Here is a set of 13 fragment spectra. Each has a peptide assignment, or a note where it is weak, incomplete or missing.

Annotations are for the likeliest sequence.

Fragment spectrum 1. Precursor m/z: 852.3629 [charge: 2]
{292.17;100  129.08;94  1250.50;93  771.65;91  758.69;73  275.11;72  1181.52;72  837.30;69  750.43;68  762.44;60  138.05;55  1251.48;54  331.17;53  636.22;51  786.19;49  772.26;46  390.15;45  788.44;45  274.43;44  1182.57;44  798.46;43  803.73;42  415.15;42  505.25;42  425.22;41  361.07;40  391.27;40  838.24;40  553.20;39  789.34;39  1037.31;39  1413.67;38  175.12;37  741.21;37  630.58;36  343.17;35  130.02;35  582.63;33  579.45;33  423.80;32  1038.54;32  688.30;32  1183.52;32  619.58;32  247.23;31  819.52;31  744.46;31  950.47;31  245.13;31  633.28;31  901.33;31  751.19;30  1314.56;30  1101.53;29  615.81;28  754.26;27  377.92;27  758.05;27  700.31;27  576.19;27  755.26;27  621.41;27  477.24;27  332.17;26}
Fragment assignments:
175.12 y1+ +R
425.22 y3+ +YS
553.20 y5+ +GA
700.31 y6+ +M[Oxidation]
901.33 y8+ +SN
1101.53 y10+ +SL
788.44 y14++
292.17 b2+ +KY
576.19 b10++
1314.56 y13-H3PO4+
275.11 b2-NH3+
505.25 b5-H3PO4+
1181.52 b12-H3PO4+
803.73 precursor-H3PO4++
1182.57 b12-H3PO4+ M+1
Sequence: KYSGS[Phospho]SLSNM[Oxidation]GAYSR
Confidence: low, 55%
Runners-up: KYS[Phospho]GSSLSNM[Oxidation]GAYSR (very low, 35%); KYSGSS[Phospho]LSNM[Oxidation]GAYSR (very low, 5%)

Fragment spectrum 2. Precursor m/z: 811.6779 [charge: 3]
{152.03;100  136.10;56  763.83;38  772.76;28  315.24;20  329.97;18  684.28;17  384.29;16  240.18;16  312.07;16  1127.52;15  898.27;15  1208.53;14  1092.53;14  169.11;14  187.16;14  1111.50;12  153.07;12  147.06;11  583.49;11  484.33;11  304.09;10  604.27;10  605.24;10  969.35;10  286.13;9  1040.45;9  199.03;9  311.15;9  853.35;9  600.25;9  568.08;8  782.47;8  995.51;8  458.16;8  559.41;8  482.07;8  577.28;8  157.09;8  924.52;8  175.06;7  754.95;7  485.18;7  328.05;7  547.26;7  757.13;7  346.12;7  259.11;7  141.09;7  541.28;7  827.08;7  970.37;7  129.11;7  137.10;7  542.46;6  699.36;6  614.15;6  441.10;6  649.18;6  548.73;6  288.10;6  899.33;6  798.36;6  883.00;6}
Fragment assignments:
147.06 y1+ +K
315.24 y3+ +PA
482.07 y4+ +S[Phospho]
684.28 y6+ +TT
898.27 y8+ +TL
969.35 y9+ +A
1040.45 y10+ +A
1111.50 y11+ +A
1208.53 y12+ +P
175.06 b2+ +SS
304.09 b3+ +E
649.18 b6+ +ESE
129.11 y1-H2O+
384.29 y4-H3PO4+
157.09 b2-H2O+
286.13 b3-H2O+
604.27 b12-H2O++
899.33 y8+ M+1
970.37 y9+ M+1
Sequence: SSEESESDSGETPAAATLTTS[Phospho]PAK
Confidence: high, 98%
Runners-up: n/a

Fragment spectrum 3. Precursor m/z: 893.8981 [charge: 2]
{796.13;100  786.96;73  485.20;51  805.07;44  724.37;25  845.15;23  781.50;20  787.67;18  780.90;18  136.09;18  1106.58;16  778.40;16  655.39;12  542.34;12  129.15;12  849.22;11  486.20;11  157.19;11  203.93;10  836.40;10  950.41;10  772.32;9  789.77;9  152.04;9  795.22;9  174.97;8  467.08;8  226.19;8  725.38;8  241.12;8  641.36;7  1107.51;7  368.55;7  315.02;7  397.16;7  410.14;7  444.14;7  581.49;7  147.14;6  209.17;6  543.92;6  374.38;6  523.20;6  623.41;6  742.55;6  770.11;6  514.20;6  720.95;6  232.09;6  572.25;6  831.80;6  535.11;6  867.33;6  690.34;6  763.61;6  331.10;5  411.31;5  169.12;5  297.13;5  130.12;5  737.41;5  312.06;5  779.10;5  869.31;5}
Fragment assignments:
174.97 y1+ +R
232.09 y2+ +G
331.10 y3+ +V
485.20 y5+ +PG
523.20 y9++
623.41 y11++ +IS
542.34 b5+
655.39 b6+ +I
742.55 b7+ +S
778.40 b14++
157.19 y1-H2O+
724.37 b7-H2O+
950.41 b9-H2O+
129.15 a1+
845.15 precursor-H3PO4++
486.20 y5+ M+1
Sequence: RVTNAISPES[Phospho]S[Phospho]PGVGR
Confidence: low, 45%
Runners-up: RVTNAIS[Phospho]PESS[Phospho]PGVGR (low, 40%); RVTNAIS[Phospho]PES[Phospho]SPGVGR (very low, 15%)

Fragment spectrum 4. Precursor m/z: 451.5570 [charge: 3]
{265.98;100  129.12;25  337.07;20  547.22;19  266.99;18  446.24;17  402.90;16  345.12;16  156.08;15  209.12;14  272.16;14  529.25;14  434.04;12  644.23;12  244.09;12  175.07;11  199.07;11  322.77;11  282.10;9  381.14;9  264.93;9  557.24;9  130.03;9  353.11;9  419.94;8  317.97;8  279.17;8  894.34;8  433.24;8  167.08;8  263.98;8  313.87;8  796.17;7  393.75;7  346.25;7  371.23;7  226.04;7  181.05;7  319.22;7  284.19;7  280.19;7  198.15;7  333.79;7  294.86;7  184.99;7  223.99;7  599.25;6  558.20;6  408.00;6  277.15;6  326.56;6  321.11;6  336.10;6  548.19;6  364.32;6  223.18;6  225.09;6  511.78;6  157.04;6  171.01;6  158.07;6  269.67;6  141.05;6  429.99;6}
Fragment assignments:
175.07 y1+ +R
345.12 y3+ +AV
446.24 y4+ +T
547.22 y5+ +T
644.23 y6+ +P
322.77 y6++
529.25 y5-H2O+
364.32 y7-H3PO4++
894.34 y8-H2O+
199.07 b2-NH3+
548.19 y5+ M+1
Sequence: TNKPST[Phospho]PTTAVR
Confidence: medium, 65%
Runners-up: TNKPS[Phospho]TPTTAVR (very low, 15%); T[Phospho]NKPSTPTTAVR (very low, 15%)

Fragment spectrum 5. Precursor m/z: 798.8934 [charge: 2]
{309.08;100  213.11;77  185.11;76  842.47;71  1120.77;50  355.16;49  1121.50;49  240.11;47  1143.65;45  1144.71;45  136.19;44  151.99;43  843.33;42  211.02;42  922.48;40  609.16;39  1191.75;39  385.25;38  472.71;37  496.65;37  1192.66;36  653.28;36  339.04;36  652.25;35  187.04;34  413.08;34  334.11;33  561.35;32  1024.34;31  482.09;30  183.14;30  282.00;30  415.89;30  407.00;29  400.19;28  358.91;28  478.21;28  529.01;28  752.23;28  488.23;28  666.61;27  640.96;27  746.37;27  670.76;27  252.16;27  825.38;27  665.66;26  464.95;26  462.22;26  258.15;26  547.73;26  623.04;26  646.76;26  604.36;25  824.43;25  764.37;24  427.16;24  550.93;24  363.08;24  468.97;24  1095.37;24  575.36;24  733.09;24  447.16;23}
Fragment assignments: no ion series assigned
Sequence: not identified

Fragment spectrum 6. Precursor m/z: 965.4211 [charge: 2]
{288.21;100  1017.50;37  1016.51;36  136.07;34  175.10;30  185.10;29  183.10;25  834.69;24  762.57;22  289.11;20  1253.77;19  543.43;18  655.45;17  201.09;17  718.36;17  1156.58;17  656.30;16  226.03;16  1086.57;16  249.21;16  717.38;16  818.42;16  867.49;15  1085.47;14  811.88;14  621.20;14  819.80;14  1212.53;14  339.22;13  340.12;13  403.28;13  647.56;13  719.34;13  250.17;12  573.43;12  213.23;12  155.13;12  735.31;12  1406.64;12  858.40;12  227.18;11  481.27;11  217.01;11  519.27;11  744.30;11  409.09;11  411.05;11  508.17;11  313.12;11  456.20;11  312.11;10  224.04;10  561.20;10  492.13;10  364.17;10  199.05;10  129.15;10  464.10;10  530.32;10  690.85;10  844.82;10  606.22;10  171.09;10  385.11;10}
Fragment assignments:
175.10 y1+ +R
288.21 y2+ +I
403.28 y3+ +D
573.43 y5+ +AV
717.38 y7+ +GS
818.42 y8+ +T
1016.51 y10+ +PT
1085.47 y11-H3PO4+
543.43 y11-H3PO4++
1156.58 y12-H3PO4+
481.27 b6-H3PO4+
561.20 b6-H2O+
183.10 a2+
Sequence: LPS[Phospho]GSGPAS[Phospho]PTTGSAVDIR
Confidence: medium, 70%
Runners-up: LPSGS[Phospho]GPAS[Phospho]PTTGSAVDIR (very low, 30%)

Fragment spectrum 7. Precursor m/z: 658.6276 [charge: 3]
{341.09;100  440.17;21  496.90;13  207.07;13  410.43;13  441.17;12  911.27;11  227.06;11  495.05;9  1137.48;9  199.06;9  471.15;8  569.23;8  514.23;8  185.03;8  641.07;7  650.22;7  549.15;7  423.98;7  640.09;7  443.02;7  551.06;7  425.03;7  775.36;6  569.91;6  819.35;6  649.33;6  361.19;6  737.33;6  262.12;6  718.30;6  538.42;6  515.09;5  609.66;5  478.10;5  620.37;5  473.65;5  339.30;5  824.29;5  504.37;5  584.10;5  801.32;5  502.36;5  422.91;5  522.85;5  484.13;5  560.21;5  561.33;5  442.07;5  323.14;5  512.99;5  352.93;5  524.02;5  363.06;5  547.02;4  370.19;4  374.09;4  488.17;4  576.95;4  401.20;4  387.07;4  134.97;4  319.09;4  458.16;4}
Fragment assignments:
262.12 y2+ +DK
549.15 y5+ +GTE
650.22 y6+ +T
737.33 y7+ +S
824.29 y8+ +S
911.27 y9+ +S
1137.48 y11+ +PE
569.23 y11++
458.16 b4+
374.09 y3-NH3+
227.06 b2-NH3+
440.17 b4-H2O+
819.35 b7-H2O+
370.19 b7-H3PO4++
Sequence: SRLTPTT[Phospho]PESSSTGTEDK
Confidence: very low, 30%
Runners-up: SRLT[Phospho]PTTPESSSTGTEDK (very low, 25%); SRLTPT[Phospho]TPESSSTGTEDK (very low, 15%); S[Phospho]RLTPTTPESSSTGTEDK (very low, 15%)

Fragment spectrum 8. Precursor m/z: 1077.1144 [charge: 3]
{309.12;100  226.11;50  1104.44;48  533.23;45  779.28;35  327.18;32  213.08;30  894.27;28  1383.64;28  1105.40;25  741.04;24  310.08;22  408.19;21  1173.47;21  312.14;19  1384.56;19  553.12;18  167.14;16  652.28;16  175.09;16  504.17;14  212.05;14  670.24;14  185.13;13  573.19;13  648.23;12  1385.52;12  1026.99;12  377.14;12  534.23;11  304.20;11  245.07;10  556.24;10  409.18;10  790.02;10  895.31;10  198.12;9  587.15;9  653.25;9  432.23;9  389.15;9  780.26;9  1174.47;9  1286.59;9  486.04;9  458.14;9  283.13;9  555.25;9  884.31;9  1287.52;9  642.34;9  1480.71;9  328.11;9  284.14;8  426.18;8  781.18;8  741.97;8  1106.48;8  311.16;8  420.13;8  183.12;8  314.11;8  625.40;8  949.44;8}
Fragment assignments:
175.09 y1+ +R
304.20 y2+ +E
432.23 y3+ +Q
533.23 y4+ +T
648.23 y5+ +D
779.28 y6+ +M
894.27 y7+ +D
504.17 y8++ +I
1104.44 y9+ +P
1384.56 y11+ +LS[Phospho]
790.02 y13++ +PP
245.07 b2+ +DE
670.24 b6+
1173.47 y10-H3PO4+
1286.59 y11-H3PO4+
1383.64 y12-H3PO4+
1480.71 y13-H3PO4+
652.28 b6-H2O+
314.11 a3+
553.12 b5-H2O+ or y9++
534.23 y4+ M+1
780.26 y6+ M+1
895.31 y7+ M+1
1105.40 y9+ M+1
1287.52 y11-H3PO4+ M+1
1385.52 y11+ M+1
Sequence: DEPQTVPDVPSFGDS[Phospho]PPLS[Phospho]PIDMDTQER
Confidence: medium, 70%
Runners-up: DEPQTVPDVPS[Phospho]FGDSPPLS[Phospho]PIDMDTQER (very low, 25%)

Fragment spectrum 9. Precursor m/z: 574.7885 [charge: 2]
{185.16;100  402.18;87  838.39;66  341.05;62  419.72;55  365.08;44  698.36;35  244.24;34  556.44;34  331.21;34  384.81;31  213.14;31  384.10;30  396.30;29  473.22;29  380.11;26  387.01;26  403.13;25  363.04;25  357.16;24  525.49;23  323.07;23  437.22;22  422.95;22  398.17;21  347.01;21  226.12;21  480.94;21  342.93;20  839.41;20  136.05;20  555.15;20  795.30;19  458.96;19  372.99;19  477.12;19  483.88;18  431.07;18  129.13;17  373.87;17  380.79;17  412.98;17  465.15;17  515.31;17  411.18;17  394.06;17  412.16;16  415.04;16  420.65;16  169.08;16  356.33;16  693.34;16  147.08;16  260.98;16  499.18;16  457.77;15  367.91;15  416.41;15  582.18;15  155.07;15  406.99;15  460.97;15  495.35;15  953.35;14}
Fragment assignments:
147.08 y1+ +K
402.18 y4+ +PAS
473.22 y5+ +A
698.36 y7+ +PQ
213.14 b2+ +VI
129.13 y1-H2O+
838.39 y9-H3PO4+
419.72 y9-H3PO4++
185.16 a2+
403.13 y4+ M+1
839.41 y9-H3PO4+ M+1
Sequence: VIAS[Phospho]PQAPASK
Confidence: high, 98%
Runners-up: n/a

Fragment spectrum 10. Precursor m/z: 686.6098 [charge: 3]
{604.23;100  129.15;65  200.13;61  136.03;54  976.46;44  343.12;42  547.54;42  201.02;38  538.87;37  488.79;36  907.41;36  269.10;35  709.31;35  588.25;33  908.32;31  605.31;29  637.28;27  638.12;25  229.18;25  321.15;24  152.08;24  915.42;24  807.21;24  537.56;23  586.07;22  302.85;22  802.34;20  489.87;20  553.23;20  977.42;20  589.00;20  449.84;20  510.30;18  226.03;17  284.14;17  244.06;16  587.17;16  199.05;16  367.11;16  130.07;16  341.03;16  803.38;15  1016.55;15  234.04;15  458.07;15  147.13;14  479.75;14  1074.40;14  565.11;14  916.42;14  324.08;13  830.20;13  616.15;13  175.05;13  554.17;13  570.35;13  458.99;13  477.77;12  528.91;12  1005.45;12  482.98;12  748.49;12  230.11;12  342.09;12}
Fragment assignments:
147.13 y1+ +K
234.04 y2+ +S
321.15 y3+ +S
604.23 y6+ +PGE
302.85 y6++
367.11 y7++ +E
229.18 b2+ +VE
343.12 b3+ +N
458.07 b4+ +D
129.15 y1-H2O+
802.34 y8-H3PO4+
1016.55 y10-H3PO4+
907.41 b17-H3PO4++
915.42 y16++ or y9-H3PO4+
605.31 y6+ M+1
Sequence: VENDENNETLS[Phospho]EPGESSK
Confidence: medium, 80%
Runners-up: VENDENNET[Phospho]LSEPGESSK (very low, 15%)

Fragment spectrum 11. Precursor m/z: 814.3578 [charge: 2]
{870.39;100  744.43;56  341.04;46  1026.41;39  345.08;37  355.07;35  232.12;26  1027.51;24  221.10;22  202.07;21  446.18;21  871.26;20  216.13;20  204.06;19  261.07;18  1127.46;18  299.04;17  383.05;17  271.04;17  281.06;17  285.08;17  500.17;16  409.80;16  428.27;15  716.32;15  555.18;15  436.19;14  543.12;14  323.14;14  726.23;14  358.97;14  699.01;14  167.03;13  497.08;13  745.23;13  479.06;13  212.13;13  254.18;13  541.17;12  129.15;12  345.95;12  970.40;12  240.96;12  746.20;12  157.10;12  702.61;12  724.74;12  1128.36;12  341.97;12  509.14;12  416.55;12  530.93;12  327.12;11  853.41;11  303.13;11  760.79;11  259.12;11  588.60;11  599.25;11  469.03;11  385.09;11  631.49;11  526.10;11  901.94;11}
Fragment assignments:
232.12 y2+ +GR
345.08 y3+ +I
446.18 y4+ +T
744.43 y7+ +PSN
202.07 b2+ +NS
157.10 y1-H2O+
327.12 y3-H2O+
428.27 y4-H2O+
870.39 y9-H3PO4+
1026.41 y11-H3PO4+
1127.46 y12-H3PO4+
271.04 b3-H2O+
385.09 b4-H2O+
543.12 b6-H2O+
970.40 b11-H3PO4+
261.07 a3+
871.26 y9-H3PO4+ M+1
1027.51 y11-H3PO4+ M+1
1128.36 y12-H3PO4+ M+1
Sequence: NSSNTGVGS[Phospho]PSNTIGR
Confidence: fairly high, 90%
Runners-up: n/a

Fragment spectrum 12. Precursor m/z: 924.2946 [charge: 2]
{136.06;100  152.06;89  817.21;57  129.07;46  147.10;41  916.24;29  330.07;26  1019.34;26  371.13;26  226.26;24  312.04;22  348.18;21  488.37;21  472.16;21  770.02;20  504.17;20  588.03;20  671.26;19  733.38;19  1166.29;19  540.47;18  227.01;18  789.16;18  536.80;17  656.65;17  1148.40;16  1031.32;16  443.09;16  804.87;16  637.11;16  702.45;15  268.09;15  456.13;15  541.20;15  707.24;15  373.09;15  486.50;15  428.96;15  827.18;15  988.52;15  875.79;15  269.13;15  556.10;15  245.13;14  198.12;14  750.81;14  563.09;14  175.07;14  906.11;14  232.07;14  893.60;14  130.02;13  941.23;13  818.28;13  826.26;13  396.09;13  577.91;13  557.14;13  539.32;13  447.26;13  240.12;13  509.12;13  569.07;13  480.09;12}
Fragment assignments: no ion series assigned
Sequence: no confident match

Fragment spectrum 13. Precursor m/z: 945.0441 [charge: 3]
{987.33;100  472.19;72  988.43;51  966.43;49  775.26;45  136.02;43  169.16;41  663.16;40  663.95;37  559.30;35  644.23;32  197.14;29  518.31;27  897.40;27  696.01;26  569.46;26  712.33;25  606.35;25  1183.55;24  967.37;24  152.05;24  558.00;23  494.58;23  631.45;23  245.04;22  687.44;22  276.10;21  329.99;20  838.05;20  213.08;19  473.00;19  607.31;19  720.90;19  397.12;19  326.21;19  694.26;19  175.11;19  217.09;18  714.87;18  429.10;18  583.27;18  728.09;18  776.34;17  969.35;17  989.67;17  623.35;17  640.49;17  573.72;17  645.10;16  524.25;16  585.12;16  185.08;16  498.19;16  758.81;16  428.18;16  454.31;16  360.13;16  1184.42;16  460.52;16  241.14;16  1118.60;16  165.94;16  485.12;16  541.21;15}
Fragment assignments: no ion series assigned
Sequence: no confident match

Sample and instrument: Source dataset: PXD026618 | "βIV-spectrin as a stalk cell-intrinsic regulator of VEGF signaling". The sample under study is from Mus musculus. Cell lysates in-gel digested with trypsin or in-solution digested with sequential TiO2/Fe-NTA phosphopeptide enrichment (n=3 per group); nanoLC-ESI-MS/MS positive mode on Orbitrap Fusion Lumos; Mascot/Scaffold search, Progenesis label-free quantification. The measurements were made on Orbitrap Fusion Lumos. Fragment tolerance: 0.5 m/z.